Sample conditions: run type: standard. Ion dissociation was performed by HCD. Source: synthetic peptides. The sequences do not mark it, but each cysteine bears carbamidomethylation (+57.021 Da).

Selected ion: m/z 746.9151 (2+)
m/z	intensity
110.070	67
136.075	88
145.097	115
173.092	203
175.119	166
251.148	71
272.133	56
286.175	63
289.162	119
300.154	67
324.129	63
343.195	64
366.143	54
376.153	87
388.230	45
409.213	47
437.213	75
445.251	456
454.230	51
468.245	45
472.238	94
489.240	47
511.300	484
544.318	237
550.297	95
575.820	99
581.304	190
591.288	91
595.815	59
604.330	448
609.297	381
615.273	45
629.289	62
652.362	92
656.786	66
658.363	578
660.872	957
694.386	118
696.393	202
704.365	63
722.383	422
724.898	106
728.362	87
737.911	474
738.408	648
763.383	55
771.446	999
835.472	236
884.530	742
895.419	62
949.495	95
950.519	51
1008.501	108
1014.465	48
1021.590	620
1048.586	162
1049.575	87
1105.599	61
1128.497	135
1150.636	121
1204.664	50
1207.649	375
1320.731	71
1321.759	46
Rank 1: TALGEHLLNVGVNR (almost certain)
Modified residues: none
Intensity explained: 88%
Bonds covered: 13 of 13
Neutral mass: 1491.816 Da
Identified fragments:
110.070	67	H immonium
136.075	88	unknown
145.097	115	a2
173.092	203	b2
175.119	166	y1
251.148	71	int(HL)
272.133	56	y2-NH3
286.175	63	b3
289.162	119	y2
300.154	67	int(LGE)
324.129	63	int(GEH)
343.195	64	b4
366.143	54	unknown
376.153	87	unknown
388.230	45	y3
409.213	47	unknown
437.213	75	int(LGEH)
445.251	456	y4
454.230	51	b5-H2O
468.245	45	unknown
472.238	94	b5
489.240	47	unknown
511.300	484	y9++
544.318	237	y5
550.297	95	unknown
575.820	99	y10++
581.304	190	a6
591.288	91	b6-H2O
595.815	59	y11-NH3++
604.330	448	y11++
609.297	381	b6
615.273	45	unknown
629.289	62	unknown
652.362	92	y12-NH3++
656.786	66	unknown
658.363	578	y6
660.872	957	y12++
694.386	118	a7
696.393	202	y13++
704.365	63	b7-H2O
722.383	422	b7
724.898	106	unknown
728.362	87	unknown
737.911	474	precursor-H2O++
738.408	648	precursor-NH3++
763.383	55	unknown
771.446	999	y7
835.472	236	b8
884.530	742	y8
895.419	62	unknown
949.495	95	unknown
950.519	51	unknown
1008.501	108	unknown
1014.465	48	unknown
1021.590	620	y9
1048.586	162	b10
1049.575	87	unknown
1105.599	61	b11
1128.497	135	unknown
1150.636	121	y10
1204.664	50	b12
1207.649	375	y11
1320.731	71	y12
1321.759	46	unknown